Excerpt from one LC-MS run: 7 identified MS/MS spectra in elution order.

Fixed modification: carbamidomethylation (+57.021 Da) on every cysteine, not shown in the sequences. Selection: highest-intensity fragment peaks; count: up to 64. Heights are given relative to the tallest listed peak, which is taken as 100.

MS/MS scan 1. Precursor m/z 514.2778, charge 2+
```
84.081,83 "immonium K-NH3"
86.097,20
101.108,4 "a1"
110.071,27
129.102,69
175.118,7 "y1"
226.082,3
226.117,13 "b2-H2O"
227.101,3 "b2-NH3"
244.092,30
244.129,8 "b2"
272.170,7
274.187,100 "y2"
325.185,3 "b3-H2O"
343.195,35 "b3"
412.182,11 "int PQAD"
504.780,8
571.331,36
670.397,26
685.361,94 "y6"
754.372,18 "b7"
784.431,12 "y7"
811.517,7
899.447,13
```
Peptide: KDVPQADVR 0.99
Modifications: none
Monoisotopic mass: 1026.5458 Da
Share of listed intensity explained: 61%

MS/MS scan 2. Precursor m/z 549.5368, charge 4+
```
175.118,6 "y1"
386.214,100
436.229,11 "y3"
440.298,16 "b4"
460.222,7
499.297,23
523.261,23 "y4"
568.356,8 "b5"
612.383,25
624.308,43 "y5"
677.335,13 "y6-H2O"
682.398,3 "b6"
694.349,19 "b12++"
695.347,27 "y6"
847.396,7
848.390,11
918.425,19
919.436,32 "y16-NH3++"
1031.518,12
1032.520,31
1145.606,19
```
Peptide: RLAVQNKDEFGELATSFNR 0.99
Modifications: none
Monoisotopic mass: 2194.1131 Da
Share of listed intensity explained: 44%
Further peaks fit a co-eluting peptide: VRPESYDALLIPGGR (3+), giving 386.21 is y4; 499.30 is y5; 612.38 is y6; 847.40 is b7; 918.43 is b8; 1031.52 is b9

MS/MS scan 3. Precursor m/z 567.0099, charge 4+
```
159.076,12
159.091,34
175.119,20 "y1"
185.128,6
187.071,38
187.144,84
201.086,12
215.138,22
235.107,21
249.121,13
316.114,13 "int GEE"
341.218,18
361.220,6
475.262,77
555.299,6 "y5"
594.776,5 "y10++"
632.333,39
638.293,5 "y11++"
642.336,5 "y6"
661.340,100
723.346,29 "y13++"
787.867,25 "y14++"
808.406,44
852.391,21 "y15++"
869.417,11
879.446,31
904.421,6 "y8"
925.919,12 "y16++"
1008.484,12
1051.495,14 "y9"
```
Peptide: VGEEFEEGLSHFDFSAAHTR 0.99
Modifications: none
Monoisotopic mass: 2264.0134 Da
Share of listed intensity explained: 22%

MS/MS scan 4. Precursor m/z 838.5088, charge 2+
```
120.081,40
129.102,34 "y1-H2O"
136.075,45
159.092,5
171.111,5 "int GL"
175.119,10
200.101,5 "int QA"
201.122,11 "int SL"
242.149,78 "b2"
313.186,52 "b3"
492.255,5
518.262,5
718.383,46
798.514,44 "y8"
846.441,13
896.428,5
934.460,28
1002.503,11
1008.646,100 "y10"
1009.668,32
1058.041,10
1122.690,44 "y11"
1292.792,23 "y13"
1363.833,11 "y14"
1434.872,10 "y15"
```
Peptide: LQAAGLNPLPIAVASLK 0.90
Modifications: none
Monoisotopic mass: 1675.0032 Da
Share of listed intensity explained: 62%

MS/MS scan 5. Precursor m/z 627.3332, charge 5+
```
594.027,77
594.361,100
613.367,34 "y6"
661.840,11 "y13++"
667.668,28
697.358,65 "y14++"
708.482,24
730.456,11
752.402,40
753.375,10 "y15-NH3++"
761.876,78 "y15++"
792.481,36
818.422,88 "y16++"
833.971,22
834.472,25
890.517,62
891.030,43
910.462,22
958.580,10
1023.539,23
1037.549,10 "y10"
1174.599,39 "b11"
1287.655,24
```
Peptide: MVAGTSHLYTLLPIIEAADVTGHEPAQVAK 0.90
Modifications: none
Monoisotopic mass: 3131.6325 Da
Share of listed intensity explained: 38%

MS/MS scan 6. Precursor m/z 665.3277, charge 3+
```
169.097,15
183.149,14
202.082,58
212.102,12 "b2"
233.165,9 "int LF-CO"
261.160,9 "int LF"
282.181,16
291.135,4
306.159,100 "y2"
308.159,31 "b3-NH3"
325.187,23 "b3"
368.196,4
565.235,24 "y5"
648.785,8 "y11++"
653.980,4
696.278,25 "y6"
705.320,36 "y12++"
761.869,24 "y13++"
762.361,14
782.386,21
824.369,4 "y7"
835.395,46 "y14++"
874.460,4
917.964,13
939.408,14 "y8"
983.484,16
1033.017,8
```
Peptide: NPLFLLDEIDKMGSDMR 0.99
Modifications: none
Monoisotopic mass: 1992.9649 Da
Share of listed intensity explained: 66%

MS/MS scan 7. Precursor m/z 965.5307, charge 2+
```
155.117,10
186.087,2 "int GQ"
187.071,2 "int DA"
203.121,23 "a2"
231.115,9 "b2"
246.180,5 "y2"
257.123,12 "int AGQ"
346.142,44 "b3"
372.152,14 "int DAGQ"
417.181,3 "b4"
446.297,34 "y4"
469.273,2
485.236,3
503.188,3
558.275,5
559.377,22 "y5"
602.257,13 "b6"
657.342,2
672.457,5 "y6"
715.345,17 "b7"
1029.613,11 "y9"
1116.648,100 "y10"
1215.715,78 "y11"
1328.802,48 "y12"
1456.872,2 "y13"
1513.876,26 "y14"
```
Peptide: VMDAGQLVSDELIISLVK 0.99
Modifications: none
Monoisotopic mass: 1929.0493 Da
Share of listed intensity explained: 95%

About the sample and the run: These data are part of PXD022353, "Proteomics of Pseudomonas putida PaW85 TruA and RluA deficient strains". Species sampled: Pseudomonas putida KT2440. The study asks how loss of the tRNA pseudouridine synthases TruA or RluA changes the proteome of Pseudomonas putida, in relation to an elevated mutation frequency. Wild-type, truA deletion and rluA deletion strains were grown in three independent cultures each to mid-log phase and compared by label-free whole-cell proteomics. Sample conditions: strain: PaW85 (KT2440 isogenic); material: whole cells; genotype: wild type; medium: M9 glucose + casamino acids; time: mid-log phase. Proteins were proteolysed with trypsin. Acquisition instrument: LTQ Orbitrap XL.